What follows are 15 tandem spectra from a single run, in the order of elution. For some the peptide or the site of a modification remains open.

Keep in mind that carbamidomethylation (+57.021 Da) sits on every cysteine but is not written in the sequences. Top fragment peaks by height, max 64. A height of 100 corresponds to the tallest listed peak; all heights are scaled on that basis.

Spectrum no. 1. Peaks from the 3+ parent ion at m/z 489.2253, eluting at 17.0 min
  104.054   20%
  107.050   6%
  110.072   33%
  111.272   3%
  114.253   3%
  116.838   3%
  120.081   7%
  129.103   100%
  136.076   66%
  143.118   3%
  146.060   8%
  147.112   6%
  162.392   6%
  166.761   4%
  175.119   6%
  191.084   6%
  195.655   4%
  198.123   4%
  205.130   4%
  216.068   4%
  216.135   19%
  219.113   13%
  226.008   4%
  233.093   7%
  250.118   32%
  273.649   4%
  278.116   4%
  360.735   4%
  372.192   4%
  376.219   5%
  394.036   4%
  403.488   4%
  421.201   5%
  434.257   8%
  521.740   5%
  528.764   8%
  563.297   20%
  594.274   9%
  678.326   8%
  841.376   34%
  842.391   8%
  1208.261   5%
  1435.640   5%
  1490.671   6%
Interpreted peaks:
- 147.112: y1 +K
- 434.257: y3 +MR
- 563.297: y4 +E
- 678.326: y5 +D
- 841.376: y6 +Y
- 421.201: y6 2+
- 528.764: y8 2+ +SK
- 594.274: y9 2+ +M
- 278.116: b2 +NY
- 129.103: y1-H2O
- 250.118: a2
- 198.123: internal-SK-H2O
- 216.135: internal-SK
- 104.054: imm(M)
- 136.076: imm(Y)
Candidates:
- NYMSKYDEMRK via the M+1 peak, near certain, 99%

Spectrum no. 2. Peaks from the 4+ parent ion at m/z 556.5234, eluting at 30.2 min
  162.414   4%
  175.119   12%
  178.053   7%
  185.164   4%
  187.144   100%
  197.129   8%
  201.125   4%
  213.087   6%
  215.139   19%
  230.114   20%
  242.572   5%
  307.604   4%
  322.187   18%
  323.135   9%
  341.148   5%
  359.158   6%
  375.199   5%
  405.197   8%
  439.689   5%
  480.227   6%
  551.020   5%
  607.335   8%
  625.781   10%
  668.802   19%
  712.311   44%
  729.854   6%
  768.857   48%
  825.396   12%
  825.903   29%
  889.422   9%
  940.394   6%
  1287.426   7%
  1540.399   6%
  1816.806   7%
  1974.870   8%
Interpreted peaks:
- 175.119: y1 +R
- 322.187: y2 +F
- 607.335: y4 +RE
- 405.197: y6 2+ +SD
- 668.802: y11 2+
- 712.311: y12 2+ +S
- 768.857: y13 2+ +L
- 825.396: y14 2+ +L
- 889.422: y15 2+ +Q
- 215.139: b2 +TL
- 197.129: b2-H2O
- 187.144: a2
- 201.125: internal-LS
- 230.114: internal-TQ
- 341.148: internal-ETQ-H2O
- 359.158: internal-ETQ
- 825.903: y14 2+ M+1
Candidates:
- TLETQLLSSHSTDSDREFR via the M+1 peak, near certain, 99%

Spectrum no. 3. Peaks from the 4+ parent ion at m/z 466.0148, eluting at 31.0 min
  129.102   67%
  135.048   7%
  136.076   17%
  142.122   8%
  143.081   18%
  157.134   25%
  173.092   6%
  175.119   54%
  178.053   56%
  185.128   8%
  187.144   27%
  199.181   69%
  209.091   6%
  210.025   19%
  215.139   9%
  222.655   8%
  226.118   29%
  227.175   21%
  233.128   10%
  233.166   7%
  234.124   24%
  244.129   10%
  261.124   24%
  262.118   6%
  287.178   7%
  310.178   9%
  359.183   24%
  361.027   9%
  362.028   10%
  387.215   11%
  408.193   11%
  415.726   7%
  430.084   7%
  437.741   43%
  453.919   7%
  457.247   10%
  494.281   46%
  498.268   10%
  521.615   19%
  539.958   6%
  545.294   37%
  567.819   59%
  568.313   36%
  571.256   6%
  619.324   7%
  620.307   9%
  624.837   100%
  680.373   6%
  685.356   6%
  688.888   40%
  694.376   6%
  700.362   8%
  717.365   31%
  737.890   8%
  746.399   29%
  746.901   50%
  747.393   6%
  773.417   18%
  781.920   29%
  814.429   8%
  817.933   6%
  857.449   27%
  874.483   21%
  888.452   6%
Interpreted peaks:
- 175.119: y1 +R
- 222.655: y3 2+ +LR
- 287.178: y4 2+ +E
- 773.417: y6 +AE
- 387.215: y6 2+
- 874.483: y7 +T
- 437.741: y7 2+
- 494.281: y8 2+ +I
- 567.819: y9 2+ +F
- 624.837: y10 2+ +N
- 688.888: y11 2+ +K
- 746.399: y12 2+ +D
- 781.920: y13 2+ +A
- 521.615: y13 3+
- 545.294: y14 3+ +A
- 227.175: b2 +IL
- 685.356: y5-NH3
- 857.449: y7-NH3
- 680.373: y11-NH3 2+
- 737.890: y12-NH3 2+
- 700.362: b13-NH3 2+
- 199.181: a2
- 143.081: internal-AA
- 157.134: internal-LA-CO
- 173.092: internal-TA
- 185.128: internal-LA
- 187.144: internal-IT-CO
- 215.139: internal-IT
- 234.124: internal-NF-CO
- 244.129: internal-DK
- 262.118: internal-NF
- 746.901: y12 2+ M+1
Candidates:
- ILAADKNFITAEELRR via the M+1 peak, near certain, 99%

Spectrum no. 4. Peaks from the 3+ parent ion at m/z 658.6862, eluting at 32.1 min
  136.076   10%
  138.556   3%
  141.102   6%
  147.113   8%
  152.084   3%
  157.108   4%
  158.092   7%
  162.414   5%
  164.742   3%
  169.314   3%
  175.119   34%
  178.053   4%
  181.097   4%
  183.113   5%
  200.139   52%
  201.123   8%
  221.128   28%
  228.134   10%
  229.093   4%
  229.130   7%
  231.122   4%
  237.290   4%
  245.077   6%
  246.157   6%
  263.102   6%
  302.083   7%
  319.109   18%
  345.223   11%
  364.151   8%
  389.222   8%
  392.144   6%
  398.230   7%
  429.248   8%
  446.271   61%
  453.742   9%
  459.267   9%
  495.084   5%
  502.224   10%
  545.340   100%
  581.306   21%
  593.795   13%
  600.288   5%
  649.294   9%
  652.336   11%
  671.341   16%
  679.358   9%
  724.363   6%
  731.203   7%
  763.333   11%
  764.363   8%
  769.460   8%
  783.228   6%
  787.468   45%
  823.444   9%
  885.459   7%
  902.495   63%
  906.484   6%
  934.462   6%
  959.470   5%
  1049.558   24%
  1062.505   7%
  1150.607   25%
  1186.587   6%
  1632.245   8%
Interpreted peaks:
- 175.119: y1 +R
- 246.157: y2 +A
- 345.223: y3 +V
- 446.271: y4 +T
- 545.340: y5 +V
- 787.468: y7 +EI
- 902.495: y8 +D
- 1049.558: y9 +F
- 1150.607: y10 +T
- 228.134: b2 +NI
- 724.363: b7
- 823.444: b8 +V
- 1186.587: b11 +TFD
- 593.795: b11 2+
- 157.108: y1-H2O
- 158.092: y1-NH3
- 229.130: y2-NH3
- 429.248: y4-NH3
- 769.460: y7-H2O
- 885.459: y8-NH3
- 906.484: b9-H2O
- 453.742: b9-H2O 2+
- 200.139: a2
- 183.113: internal-VT-H2O
- 201.123: internal-VT
- 245.077: internal-DE
- 263.102: internal-FD
- 364.151: internal-TFD
- 392.144: internal-FDE
Candidates:
- NIKHSGSVTFDEIVTVAR via the M+1 peak, near certain, 99%

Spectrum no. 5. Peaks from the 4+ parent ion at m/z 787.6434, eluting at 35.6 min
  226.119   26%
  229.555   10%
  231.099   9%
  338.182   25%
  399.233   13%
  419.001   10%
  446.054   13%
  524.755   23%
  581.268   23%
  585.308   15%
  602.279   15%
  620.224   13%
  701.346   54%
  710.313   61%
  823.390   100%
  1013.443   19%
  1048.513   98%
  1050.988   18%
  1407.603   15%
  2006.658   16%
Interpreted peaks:
- 338.182: y2 +YR
- 581.268: y4 +NE
- 710.313: y5 +E
- 823.390: y6 +L
- 1048.513: y8 +PQ
- 524.755: y8 2+
- 602.279: b5
- 701.346: b6 +V
- 226.119: internal-PQ
- 231.099: internal-TE
Candidates:
- SKEQEVITEEEVIKVQNDPQLENEYR via the M+1 peak, very likely, 90%

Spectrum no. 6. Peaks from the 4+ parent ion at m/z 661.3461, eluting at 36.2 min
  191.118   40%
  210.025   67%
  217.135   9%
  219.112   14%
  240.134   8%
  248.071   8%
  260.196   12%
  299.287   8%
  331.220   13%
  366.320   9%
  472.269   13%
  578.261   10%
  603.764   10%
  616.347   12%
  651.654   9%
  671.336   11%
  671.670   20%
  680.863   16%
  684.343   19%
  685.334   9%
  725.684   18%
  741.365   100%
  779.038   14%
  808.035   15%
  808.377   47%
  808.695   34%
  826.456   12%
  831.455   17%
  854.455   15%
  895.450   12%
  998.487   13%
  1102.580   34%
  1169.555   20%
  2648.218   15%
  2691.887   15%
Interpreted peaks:
- 260.196: y2 +LK
- 1102.580: y10
- 472.269: b4
- 684.343: b6 +PD
- 741.365: b7 +G
- 854.455: b8 +L
- 1169.555: b11 +AED
- 826.456: a8
Candidates:
- ARPFPDGLAEDIEKGDVSARQELK via the M+1 peak, very likely, 90%

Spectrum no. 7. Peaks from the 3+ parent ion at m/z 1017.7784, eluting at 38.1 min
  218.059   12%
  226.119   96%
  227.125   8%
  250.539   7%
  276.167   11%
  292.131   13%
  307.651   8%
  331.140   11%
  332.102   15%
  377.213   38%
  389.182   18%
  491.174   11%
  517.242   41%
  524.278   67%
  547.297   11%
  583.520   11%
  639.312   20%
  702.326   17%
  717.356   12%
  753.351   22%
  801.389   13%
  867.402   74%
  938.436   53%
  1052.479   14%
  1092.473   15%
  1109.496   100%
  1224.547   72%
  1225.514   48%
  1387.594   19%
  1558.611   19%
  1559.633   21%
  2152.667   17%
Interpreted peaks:
- 276.167: y2 +TR
- 377.213: y3 +T
- 524.278: y4 +F
- 639.312: y5 +D
- 753.351: y6 +N
- 867.402: y7 +N
- 938.436: y8 +A
- 1052.479: y9 +N
- 1109.496: y10 +G
- 1224.547: y11 +D
- 1387.594: y12 +Y
- 717.356: b6
- 1092.473: y10-NH3
- 218.059: internal-CG
- 226.119: internal-PQ
- 292.131: internal-QY
- 332.102: internal-CGN
- 389.182: internal-PQY
- 491.174: internal-CGLC
- 517.242: internal-PQYQ
- 702.326: internal-PQYQGQ
Candidates:
- LSPQYQGQVCGLCGNYDGNANNDFTTR via the M+2 peak, very likely, 85%

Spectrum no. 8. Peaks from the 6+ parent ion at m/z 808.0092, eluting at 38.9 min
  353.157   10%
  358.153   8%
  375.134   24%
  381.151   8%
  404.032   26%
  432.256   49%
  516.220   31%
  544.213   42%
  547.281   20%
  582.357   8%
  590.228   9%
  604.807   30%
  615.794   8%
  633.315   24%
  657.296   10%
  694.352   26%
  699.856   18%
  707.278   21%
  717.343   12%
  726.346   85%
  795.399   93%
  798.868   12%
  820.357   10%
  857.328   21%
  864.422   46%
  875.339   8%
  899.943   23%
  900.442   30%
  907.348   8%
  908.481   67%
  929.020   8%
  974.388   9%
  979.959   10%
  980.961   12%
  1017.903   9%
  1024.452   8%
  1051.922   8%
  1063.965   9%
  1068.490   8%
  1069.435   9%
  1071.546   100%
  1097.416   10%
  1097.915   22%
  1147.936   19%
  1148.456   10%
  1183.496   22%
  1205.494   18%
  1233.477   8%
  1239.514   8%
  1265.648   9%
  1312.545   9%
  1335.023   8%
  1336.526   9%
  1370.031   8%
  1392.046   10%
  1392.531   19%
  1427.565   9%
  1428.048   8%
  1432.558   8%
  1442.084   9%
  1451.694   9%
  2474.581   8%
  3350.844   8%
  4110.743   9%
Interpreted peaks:
- 432.256: y3 +EKR
- 547.281: y4 +D
- 694.352: y5 +F
- 795.399: y6 +T
- 908.481: y7 +I
- 1071.546: y8 +Y
- 604.807: y9 2+ +H
- 633.315: y10 2+ +G
- 1451.694: y12 +GE
- 726.346: y12 2+
- 864.422: y14 2+ +IY
- 899.943: y15 2+ +A
- 979.959: y16 2+ +C
- 375.134: b3 +VDC
- 590.228: b5 +NT
- 1392.046: b22 2+
- 717.343: y12-H2O 2+
- 798.868: y13-H2O 2+
- 1432.558: b23-H2O 2+
- 358.153: internal-GHY
- 381.151: internal-GEGH
- 900.442: y15 2+ M+1
Candidates:
- VDCNTCTCNDRQWQCTTHLCDGVCAIYGEGHYITFDEKR via the M+3 peak, likely, 75%
- VDCNTCTCN(deam)DRQWQCTTHLCDGVCAIYGEGHYITFDEKR via the M+2 peak, long shot, 10%
Either deamidation, or the instrument picked a heavier isotope.

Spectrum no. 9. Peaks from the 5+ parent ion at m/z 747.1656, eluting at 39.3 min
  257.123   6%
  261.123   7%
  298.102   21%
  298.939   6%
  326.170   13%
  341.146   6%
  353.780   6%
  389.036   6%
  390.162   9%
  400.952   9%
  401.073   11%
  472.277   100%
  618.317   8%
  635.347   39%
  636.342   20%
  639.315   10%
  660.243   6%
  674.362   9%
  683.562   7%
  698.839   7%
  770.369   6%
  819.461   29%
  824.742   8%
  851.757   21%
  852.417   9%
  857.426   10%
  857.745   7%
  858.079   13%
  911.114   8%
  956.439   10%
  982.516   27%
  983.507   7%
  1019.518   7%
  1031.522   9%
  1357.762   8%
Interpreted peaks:
- 472.277: y4
- 635.347: y5 +Y
- 819.461: y7 +AL
- 982.516: y8 +Y
- 618.317: y5-NH3
- 298.102: b3-NH3
- 698.839: b14-H2O 2+
- 257.123: internal-GAQ
- 261.123: internal-YP
- 326.170: internal-PEV
Candidates:
- QEGAQYVSHGATGKGNDQIRFELTCYALYPEVK via the M+2 peak, toss-up, 55%

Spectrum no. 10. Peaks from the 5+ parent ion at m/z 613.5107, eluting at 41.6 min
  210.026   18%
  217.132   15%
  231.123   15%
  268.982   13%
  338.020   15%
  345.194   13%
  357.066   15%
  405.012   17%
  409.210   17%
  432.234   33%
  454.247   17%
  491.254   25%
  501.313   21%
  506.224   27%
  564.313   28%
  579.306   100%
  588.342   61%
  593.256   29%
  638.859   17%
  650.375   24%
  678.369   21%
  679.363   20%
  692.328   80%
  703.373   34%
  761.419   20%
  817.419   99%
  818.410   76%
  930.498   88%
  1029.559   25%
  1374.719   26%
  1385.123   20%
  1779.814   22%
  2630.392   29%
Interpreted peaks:
- 501.313: y4
- 588.342: y5 +S
- 703.373: y6 +D
- 817.419: y7 +N
- 409.210: y7 2+
- 930.498: y8 +I
- 1029.559: y9 +V
- 1374.719: y12 +PFT
- 506.224: b4
- 593.256: b5 +S
- 692.328: b6 +V
- 679.363: y12-NH3 2+
Candidates:
- KFDDSVVQADMKHWPFTVINDSTRPK via the M+2 peak, very likely, 90%

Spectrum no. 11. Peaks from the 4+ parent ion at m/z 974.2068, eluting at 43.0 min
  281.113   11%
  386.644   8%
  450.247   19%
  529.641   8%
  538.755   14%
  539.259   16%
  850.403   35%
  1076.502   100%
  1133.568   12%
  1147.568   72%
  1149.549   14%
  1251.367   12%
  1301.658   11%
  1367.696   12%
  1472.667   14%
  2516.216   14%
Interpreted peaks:
- 450.247: y4
- 850.403: y8
- 1076.502: y10 +PE
- 538.755: y10 2+
- 539.259: y10 2+ M+1
Candidates:
- VFSEKQAETLPCDDPVKAELEDDTVPEGEVDAGFR via the M+1 peak, toss-up, 60%

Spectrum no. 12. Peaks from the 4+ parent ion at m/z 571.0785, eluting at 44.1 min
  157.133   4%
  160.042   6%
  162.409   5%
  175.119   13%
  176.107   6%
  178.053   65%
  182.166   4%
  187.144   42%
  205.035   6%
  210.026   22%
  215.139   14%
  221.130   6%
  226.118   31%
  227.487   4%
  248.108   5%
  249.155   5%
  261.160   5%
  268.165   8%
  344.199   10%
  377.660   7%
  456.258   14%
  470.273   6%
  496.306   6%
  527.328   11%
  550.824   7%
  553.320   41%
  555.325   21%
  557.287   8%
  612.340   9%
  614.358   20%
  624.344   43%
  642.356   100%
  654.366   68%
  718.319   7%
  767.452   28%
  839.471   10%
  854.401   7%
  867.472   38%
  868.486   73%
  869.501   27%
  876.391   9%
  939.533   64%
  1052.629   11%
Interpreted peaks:
- 175.119: y1 +R
- 496.306: y4 +HAI
- 553.320: y5 +G
- 654.366: y6 +T
- 767.452: y7 +L
- 868.486: y8 +T
- 939.533: y9 +A
- 470.273: y9 2+
- 1052.629: y10 +I
- 456.258: b4
- 555.325: b5 +V
- 642.356: b6 +S
- 867.472: b8 +PQ
- 624.344: b6-H2O
- 527.328: a5
- 614.358: a6
- 839.471: a8
- 187.144: internal-TI-CO
- 215.139: internal-TI
- 226.118: internal-PQ
- 261.160: internal-LF
Candidates:
- AVREVSPQLFTIATLTGHAIR via the M+1 peak, near certain, 99%

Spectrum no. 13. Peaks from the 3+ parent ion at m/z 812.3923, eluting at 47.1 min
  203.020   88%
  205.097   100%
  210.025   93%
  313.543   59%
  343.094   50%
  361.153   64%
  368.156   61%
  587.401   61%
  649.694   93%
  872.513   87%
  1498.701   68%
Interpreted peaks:
- 872.513: y8
- 205.097: b2 +FG
- 368.156: b3 +Y
- 361.153: internal-MQT
Candidates:
- FGYVEFGSAEDMQTALELNGKK via the M+1 peak, toss-up, 60%

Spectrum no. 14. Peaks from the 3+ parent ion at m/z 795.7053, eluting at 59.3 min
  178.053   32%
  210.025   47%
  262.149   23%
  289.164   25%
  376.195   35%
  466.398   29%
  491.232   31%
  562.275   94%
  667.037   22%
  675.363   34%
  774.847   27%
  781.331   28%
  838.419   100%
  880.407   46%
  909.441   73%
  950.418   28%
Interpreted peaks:
- 289.164: y3 +GGR
- 376.195: y4 +S
- 562.275: y5 +W
- 675.363: y6 +L
- 838.419: y7 +Y
- 909.441: y8 +A
- 880.407: b8
- 491.232: b9 2+ +T
Candidates:
- DRYSASSLTMESFAYLWSGGR via the M+1 peak, very likely, 90%

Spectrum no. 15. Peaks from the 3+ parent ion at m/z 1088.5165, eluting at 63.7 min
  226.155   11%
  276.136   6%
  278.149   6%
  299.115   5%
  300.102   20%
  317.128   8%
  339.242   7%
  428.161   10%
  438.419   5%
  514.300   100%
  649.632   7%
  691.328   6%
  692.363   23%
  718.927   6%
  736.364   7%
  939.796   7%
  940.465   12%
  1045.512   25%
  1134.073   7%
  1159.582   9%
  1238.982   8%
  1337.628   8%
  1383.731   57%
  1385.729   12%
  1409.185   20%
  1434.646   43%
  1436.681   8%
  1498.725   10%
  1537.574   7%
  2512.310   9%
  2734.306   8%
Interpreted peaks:
- 514.300: y4
- 1045.512: y8
- 1383.731: y11 +PKL
- 692.363: y11 2+
- 1409.185: y23 2+
- 317.128: b3 +QGM
- 299.115: b3-H2O
- 300.102: b3-NH3
- 428.161: b4-H2O
- 226.155: internal-PK
- 276.136: internal-FQ
- 339.242: internal-PKL
Candidates:
- QGMEPPTFTGWFQAWDPKLWETDPLER via the M+1 peak, toss-up, 60%

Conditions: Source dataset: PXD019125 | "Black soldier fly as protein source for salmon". This sample is of Salmo salar origin. Skin mucus soluble protein (20 µg in PBS, pH 8 with ammonium bicarbonate) digested with trypsin overnight; nanoLC (Ultimate 3000) coupled to Q Exactive LC-MS/MS; MaxQuant label-free (MaxLFQ) quantification against salmon proteome. The sample: material: skin mucus; time: 7 weeks of feeding. Proteins were subjected to digestion with trypsin. Fragmentation: HCD; instrument: Q Exactive.